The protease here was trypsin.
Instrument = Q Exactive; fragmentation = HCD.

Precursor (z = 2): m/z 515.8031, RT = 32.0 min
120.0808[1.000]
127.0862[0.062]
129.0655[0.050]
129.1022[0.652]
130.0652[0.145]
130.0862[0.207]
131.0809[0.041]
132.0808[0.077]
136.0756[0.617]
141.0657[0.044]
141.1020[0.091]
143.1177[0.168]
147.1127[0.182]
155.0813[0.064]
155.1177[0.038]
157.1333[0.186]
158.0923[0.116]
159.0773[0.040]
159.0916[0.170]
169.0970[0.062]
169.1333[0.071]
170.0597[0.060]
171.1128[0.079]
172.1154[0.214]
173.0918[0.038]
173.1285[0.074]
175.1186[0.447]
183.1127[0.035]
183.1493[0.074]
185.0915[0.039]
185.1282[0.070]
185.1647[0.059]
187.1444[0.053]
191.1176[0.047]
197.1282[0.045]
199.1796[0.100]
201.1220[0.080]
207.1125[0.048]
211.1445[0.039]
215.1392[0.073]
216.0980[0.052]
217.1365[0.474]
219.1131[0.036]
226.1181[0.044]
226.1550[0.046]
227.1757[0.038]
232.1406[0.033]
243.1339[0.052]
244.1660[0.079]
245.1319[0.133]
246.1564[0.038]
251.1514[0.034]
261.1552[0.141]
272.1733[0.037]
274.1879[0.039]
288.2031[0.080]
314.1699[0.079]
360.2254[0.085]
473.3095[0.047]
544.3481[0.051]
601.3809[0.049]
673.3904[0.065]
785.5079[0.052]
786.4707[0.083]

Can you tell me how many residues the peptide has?
10 residues long.

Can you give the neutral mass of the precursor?
The expression (m/z − 1.00728) × 2 evaluates to 1029.592 Da.

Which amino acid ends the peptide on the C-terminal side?
Lysine (K).

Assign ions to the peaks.
- y1, 147.1127
- y3, 261.1552
- y4, 360.2254
- y5, 473.3095
- y6, 544.3481
- y7, 673.3904
- y8, 786.4707
- b2, 245.1319
- y1-H2O, 129.1022
- y1-NH3, 130.0862
- a2, 217.1365

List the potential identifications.
MLIEALVGGK (prob. 0.99)